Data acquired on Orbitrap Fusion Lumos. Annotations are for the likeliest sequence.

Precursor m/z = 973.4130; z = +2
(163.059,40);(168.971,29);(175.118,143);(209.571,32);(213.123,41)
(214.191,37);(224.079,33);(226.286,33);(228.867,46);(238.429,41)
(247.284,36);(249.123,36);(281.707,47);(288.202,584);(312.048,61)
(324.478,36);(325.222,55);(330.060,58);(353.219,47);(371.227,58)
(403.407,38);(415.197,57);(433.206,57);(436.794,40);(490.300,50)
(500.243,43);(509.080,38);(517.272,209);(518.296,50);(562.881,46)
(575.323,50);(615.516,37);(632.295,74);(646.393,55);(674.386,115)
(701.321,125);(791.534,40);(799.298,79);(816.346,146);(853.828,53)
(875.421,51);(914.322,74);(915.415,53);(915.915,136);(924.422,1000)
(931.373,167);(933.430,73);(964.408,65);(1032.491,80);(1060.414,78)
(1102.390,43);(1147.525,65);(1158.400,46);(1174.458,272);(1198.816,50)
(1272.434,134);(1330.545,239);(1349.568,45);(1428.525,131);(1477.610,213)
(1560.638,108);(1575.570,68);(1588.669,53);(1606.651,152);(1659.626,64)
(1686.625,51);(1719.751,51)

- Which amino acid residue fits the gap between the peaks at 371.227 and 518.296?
  The spacing comes out at 147.069. That corresponds to phenylalanine (F), residue mass 147.068.

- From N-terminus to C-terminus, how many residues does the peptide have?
  The peptide is 16 residues long.

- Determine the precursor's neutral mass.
  It comes to 1944.811 Da, via (m/z − 1.00728) × 2.

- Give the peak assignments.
  924.42 [prec-H3PO4²⁺], 288.20 [y2], 1174.46 [y10-H3PO4], 1330.55 [y12-H3PO4], 1477.61 [y13-H3PO4], 517.27 [y4], 931.37 [y8-H3PO4], 1606.65 [y14-H3PO4], 816.35 [y7-H3PO4], 175.12 [y1], 1272.43 [y10], 1428.53 [y12], 701.32 [y6-H3PO4], 674.39 [b6], 1560.64 [b14-H3PO4], 1032.49 [b9], 799.30 [y6], 1060.41 [y9-H3PO4], 914.32 [y7], 632.30 [y5], 1147.53 [b10], 964.41 [prec-H2O²⁺], 371.23 [b3], 433.21 [internal-EFGV], 646.39 [a6], 1719.75 [y15-H3PO4], 1686.63 [y14-H2O], 518.30 [b4], 490.30 [a4], 575.32 [b5], 353.22 [b3-H2O], 1158.40 [y9], 500.24 [y4-NH3], 214.19 [a2]

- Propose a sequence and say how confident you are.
  KIEFGVNEDDS[Phospho]DNDIR
Certainty: confident, 99%

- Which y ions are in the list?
  y1, y2, y4, y5, y6, y7, y9, y10 and y12.

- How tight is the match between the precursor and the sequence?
  Calc. m/z 973.4124, error +0.6 ppm.

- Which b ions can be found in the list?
  b3, b4, b5, b6, b9 and b10.

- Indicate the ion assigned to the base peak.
  The peak at m/z 924.422 belongs to prec-H3PO4²⁺, i.e. the whole peptide after loss of phosphoric acid.